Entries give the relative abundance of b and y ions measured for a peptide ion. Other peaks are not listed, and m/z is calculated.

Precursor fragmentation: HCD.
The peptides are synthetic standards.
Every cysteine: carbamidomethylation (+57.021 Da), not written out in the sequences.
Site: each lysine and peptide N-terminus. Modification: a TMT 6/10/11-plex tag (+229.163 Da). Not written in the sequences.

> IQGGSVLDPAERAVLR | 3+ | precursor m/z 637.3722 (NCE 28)
456.275(1.00) <y8++>,
999.567(0.20) <b8>,
175.119(0.03) <y1>,
307.708(0.02) <y5++>,
343.254(0.02) <b1>,
784.431(0.02) <y15++>,
868.499(0.02) <b15++>,
471.313(0.01) <b2>,
672.388(0.01) <b5>,
720.402(0.01) <y14++>,
771.456(0.01) <b6>

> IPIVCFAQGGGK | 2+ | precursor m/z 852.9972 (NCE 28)
343.254(1.00) <b1>,
681.874(0.27) <y11++>,
1362.740(0.25) <y11>,
547.340(0.11) <y4>,
553.391(0.06) <b3>,
652.460(0.06) <b4>,
675.399(0.05) <y5>,
746.436(0.05) <y6>,
1053.535(0.05) <y8>,
433.297(0.03) <y2>,
490.319(0.03) <y3>,
893.504(0.03) <y7>,
1152.603(0.03) <y9>,
376.276(0.02) <y1>,
812.490(0.02) <b5>,
440.307(0.01) <b2>,
576.805(0.01) <y9++>,
959.559(0.01) <b6>,
1030.596(0.01) <b7>,
1158.654(0.01) <b8>

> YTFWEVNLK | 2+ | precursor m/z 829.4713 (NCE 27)
376.276(1.00) <y1>,
393.234(1.00) <b1>,
603.403(1.00) <y3>,
641.350(1.00) <b3>,
702.471(1.00) <y4>,
494.281(0.50) <b2>,
827.429(0.50) <b4>,
831.514(0.50) <y5>,
956.472(0.50) <b5>,
1017.593(0.50) <y6>